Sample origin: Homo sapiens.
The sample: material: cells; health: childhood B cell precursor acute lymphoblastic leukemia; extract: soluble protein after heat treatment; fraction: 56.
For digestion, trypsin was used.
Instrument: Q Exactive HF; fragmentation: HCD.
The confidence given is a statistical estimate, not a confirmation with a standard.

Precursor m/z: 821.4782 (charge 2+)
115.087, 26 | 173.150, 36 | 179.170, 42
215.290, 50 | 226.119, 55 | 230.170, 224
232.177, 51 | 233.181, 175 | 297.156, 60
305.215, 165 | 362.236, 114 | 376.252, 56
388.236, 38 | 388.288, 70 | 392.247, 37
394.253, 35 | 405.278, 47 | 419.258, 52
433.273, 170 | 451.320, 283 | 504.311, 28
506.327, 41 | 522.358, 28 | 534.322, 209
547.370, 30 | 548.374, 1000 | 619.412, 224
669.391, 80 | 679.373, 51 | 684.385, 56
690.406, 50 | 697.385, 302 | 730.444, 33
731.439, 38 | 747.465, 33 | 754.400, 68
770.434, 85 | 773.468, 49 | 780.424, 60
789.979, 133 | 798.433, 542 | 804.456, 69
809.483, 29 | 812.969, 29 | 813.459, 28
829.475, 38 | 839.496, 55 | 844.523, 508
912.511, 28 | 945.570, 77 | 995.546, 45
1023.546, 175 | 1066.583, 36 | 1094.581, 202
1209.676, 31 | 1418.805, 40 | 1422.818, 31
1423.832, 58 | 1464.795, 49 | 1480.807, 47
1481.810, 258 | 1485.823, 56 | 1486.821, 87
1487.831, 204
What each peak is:
ion	m/z
y1 +K(+304.21)	451.32
y2 +P	548.37
y3 +A	619.41
y4 +Q	747.47
y5 +P	844.52
y6 +T	945.57
y8 +TY	1209.68
b1 +(+304.21)-G	362.24
b2 +A	433.27
b3 +T	534.32
b4 +Y	697.39
b5 +T	798.43
b7 +PQ	1023.55
b8 +A	1094.58
y4-NH3	730.44
b4-H2O	679.37
b5-H2O	780.42
a2	405.28
a3	506.33
a4	669.39
a5	770.43
a7	995.55
a8	1066.58
precursor-NH3 2+	812.97
int PQ	226.12
int PQA	297.16
intact tag	305.22
Match: (+304.21)-GATYTPQAPK(+304.21) - very high
PTMs: a TMTpro tag on the N-terminus and a TMTpro tag on K10
Chemical formula: C62[13C]14H122N14[15N]4O21
Calculated monoisotopic mass: 1640.9383 Da
Precursor error: +2.2 ppm
Bonds covered: 9 of 9
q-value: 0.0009
Source protein: Pleckstrin homology domain-containing family O member 1 (PLEKHO1, Q53GL0)
Location: 250-259
Protein's organism: Homo sapiens
Observed mass: 1640.942 Da
Residues whose order the peaks leave open: none